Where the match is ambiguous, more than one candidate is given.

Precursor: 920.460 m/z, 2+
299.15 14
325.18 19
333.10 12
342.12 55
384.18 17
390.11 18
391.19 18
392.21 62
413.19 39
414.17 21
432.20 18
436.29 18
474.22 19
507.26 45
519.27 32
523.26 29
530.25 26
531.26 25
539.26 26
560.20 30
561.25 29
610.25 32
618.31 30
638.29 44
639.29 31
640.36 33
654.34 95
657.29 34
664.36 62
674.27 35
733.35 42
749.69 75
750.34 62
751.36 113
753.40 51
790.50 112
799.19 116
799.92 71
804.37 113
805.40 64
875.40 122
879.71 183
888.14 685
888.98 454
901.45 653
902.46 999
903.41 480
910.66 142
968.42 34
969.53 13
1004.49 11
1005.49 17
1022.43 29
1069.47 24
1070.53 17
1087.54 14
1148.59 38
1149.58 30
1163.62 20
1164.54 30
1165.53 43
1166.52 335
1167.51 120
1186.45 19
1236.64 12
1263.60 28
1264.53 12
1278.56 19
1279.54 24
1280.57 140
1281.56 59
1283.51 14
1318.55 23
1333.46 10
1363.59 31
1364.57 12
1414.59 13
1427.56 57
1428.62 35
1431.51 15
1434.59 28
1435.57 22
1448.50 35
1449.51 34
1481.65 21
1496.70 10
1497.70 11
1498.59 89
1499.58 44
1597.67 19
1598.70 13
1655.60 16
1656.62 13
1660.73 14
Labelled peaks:
| m/z | ion |
|---|---|
| 392.21 | y3 +AK(+8)R(+10) |
| 507.26 | y4 +D |
| 654.34 | y5 +F |
| 753.40 | y6 +V |
| 1166.52 | y10 |
| 1280.57 | y11 +N |
| 1427.56 | y12 +M(ox) |
| 1498.59 | y13 +A |
| 749.69 | y13++ |
| 799.19 | y14++ +V |
| 342.12 | b3 +NQV |
| 413.19 | b4 +A |
| 560.20 | b5 +M(ox) |
| 674.27 | b6 +N |
| 1186.45 | b11 |
| 1448.50 | b13 +FD |
| 1148.59 | y10-H2O |
| 1263.60 | y11-NH3 |
| 1481.65 | y13-NH3 |
| 790.50 | y14-H2O++ |
| 657.29 | b6-NH3 |
| 1167.51 | y10 isotope |
| 1264.53 | y11-NH3 isotope |
| 1281.56 | y11 isotope |
| 1428.62 | y12 isotope |
| 1449.51 | b13 isotope |
| 1499.58 | y13 isotope |
Top candidate: NQVAM(ox)NPTNTVFDAK(+8)R(+10)
Assignment confidence: near certain, 99%
Molecular formula: C64[13C]12H124N18[15N]6O26S | Bond coverage: 9 of 15 | Protein: Heat shock cognate 71 kDa protein (HSPA8, P11142) | Measured neutral mass: 1838.905 Da | Order not shown by the fragments: N1-Q2, P7-T10, A14-R16

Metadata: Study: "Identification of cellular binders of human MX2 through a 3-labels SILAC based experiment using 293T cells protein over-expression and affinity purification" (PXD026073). Material from Homo sapiens was analysed. Proteolytic enzyme: trypsin. MS used: LTQ Orbitrap Velos. MS2 resolution: low (0.5 m/z tolerance).